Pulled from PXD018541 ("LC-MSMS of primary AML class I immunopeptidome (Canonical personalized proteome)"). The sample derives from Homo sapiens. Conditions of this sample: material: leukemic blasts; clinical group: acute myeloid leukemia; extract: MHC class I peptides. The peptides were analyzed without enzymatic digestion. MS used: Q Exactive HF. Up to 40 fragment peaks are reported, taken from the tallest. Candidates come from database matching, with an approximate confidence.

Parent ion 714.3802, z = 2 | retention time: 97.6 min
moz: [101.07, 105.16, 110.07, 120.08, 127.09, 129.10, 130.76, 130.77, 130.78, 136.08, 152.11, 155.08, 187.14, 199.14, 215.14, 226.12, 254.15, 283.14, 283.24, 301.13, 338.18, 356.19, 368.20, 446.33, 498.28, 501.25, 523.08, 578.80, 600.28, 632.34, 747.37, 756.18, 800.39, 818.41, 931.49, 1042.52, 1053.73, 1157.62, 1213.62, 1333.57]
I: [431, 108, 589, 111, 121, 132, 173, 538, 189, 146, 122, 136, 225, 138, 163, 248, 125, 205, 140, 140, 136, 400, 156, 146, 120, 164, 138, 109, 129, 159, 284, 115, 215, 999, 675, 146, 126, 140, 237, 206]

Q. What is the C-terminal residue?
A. Leucine or isoleucine [L/I].

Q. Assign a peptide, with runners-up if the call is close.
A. LTGPQLADLYHSL [99%]

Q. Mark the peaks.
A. 101.07 -> immonium Q, 110.07 -> immonium H, 127.09 -> internal GP-CO, 136.08 -> immonium Y, 155.08 -> internal GP, 187.14 -> a2, 215.14 -> b2, 226.12 -> internal PQ, 254.15 -> b3-H2O, 283.14 -> internal GPQ, 301.13 -> internal YH, 338.18 -> y3-H2O, 356.19 -> y3, 501.25 -> y4-H2O, 578.80 -> y10++, 632.34 -> y5, 747.37 -> y6, 800.39 -> y7-H2O, 818.41 -> y7, 931.49 -> y8, 1042.52 -> y9-NH3, 1213.62 -> y11